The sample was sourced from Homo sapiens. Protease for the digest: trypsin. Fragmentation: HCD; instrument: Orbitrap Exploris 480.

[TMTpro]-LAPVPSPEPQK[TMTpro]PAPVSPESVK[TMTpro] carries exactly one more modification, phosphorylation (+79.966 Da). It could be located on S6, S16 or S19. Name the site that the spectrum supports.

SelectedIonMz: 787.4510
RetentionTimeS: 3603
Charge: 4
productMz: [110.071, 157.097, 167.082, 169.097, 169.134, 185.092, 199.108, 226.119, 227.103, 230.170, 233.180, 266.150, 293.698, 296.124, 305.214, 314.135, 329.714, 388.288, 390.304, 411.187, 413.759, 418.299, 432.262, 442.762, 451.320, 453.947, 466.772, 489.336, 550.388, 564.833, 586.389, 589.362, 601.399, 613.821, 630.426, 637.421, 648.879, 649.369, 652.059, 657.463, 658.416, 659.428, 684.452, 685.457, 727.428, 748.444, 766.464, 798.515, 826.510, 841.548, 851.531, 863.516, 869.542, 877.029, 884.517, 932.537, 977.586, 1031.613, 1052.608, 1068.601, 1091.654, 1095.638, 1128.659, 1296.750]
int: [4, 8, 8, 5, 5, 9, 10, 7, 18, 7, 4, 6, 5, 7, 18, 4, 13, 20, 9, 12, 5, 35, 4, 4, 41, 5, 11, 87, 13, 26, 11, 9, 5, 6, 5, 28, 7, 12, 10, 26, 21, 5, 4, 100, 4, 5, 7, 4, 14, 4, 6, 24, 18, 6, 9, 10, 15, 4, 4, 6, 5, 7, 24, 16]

It is S16, and not S19, that fits y3 at 637.421, y4 at 766.464 and y5 at 863.516. It is S16, and not S6, that fits y8++ at 613.821, b6 at 869.542 and b8 at 1095.638. S16 carries the modification: [TMTpro]-LAPVPSPEPQK[TMTpro]PAPVS[Phospho]PESVK[TMTpro].

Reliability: 99%
Explained peaks:
mz,ion
685.457,b4
489.336,b2
451.320,y1
418.299,b1
637.421,y3
657.463,a4
564.833,y8-H3PO4++
863.516,y5
1128.659,y8-H3PO4
869.542,b6
305.214,intact tag
227.103,int PE
1296.750,y10-H3PO4
977.586,y13-H3PO4++
826.510,int PQK[TMTpro]PA
550.388,y2
411.187,int PSPE
586.389,b3
466.772,y6-H3PO4++
199.108,int PE-CO
932.537,y6-H3PO4
185.092,int PS
390.304,a1
884.517,int PEPQK[TMTpro]
167.082,int PS-H2O
157.097,int PS-CO
1095.638,b8
766.464,y4
296.124,int SPE-H2O
648.879,y10-H3PO4++
226.119,int PQ
266.150,int PAP
613.821,y8++
851.531,b6-H2O
877.029,b11++
601.399,int K[TMTpro]PA
169.097,int AP
841.548,a6
314.135,int SPE
432.262,y5++
1031.613,y7-H3PO4